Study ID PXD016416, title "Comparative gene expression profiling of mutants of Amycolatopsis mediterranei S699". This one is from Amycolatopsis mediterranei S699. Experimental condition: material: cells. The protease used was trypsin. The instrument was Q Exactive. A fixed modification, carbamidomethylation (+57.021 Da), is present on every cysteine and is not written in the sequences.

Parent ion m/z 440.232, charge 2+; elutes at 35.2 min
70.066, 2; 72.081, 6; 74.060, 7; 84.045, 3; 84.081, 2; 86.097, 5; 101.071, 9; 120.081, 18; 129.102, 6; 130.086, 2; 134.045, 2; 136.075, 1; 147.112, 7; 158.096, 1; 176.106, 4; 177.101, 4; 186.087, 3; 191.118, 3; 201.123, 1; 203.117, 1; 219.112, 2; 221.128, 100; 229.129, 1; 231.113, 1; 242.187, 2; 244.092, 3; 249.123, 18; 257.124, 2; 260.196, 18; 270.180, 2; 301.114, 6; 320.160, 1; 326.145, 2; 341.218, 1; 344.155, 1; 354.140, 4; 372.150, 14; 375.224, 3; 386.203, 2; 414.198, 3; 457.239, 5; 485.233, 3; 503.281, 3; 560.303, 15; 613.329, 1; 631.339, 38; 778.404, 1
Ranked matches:
1. TFAGGADIK (0.99)
Monoisotopic mass: 878.4498 Da; Intensity explained: 78%; Bonds covered: 7 of 8; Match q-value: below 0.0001; Precursor neutral mass: 878.449 Da; Residues the ladder does not order: G5-A6
Assigned peaks: 74.060 a1+, 84.081 immonium K-NH3, 86.097 immonium L/I, 120.081 immonium F, 129.102 y1-H2O+, 130.086 y1-NH3+, 147.112 y1+, 186.087 internal AGG, 191.118 internal FA-CO, 219.112 internal FA, 221.128 a2+, 231.113 b2-H2O+, 242.187 y2-H2O+, 244.092 internal GAD, 249.123 b2+, 257.124 internal AGGA, 260.196 y2+, 301.114 internal GGAD, 320.160 b3+, 375.224 y3+, 503.281 y5+, 560.303 y6+, 613.329 y7-H2O+, 631.339 y7+, 778.404 y8+